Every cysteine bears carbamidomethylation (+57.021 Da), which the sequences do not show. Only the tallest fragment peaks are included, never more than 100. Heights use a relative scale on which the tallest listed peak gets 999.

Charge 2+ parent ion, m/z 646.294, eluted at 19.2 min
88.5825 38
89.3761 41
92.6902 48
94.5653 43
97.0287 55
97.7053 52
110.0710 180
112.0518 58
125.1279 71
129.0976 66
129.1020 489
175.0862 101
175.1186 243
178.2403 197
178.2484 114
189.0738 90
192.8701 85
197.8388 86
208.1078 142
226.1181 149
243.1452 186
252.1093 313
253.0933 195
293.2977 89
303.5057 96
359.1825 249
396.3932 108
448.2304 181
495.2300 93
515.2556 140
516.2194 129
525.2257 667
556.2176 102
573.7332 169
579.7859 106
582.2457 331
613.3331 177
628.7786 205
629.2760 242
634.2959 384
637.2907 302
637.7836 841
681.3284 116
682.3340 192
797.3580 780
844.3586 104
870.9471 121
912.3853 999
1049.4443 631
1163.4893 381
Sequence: KNHDYGEAW(ox)R - 75%; or something else - 25%
Ion assignments:
m/z 175.1186: y1
m/z 448.2304: y3
m/z 634.2959: y5
m/z 797.3580: y6
m/z 912.3853: y7
m/z 1049.4443: y8
m/z 525.2257: y8^2+
m/z 1163.4893: y9
m/z 582.2457: y9^2+
m/z 243.1452: b2
m/z 495.2300: b4
m/z 844.3586: b7
m/z 359.1825: y2-18
m/z 516.2194: y8-18^2+
m/z 573.7332: y9-17^2+
m/z 226.1181: b2-17
m/z 637.2907: precursor-18^2+
m/z 637.7836: precursor-17^2+
m/z 252.1093: int. NH
m/z 253.0933: int. HD
m/z 110.0710: immonium H

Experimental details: This sample is of Prevotella intermedia ATCC 25611 = DSM 20706 origin. Experimental condition: strain: ATCC 25611. Enzymatic digestion was performed using trypsin. The peptide ions were fragmented by HCD; the mass spectrometer was Orbitrap Fusion Lumos.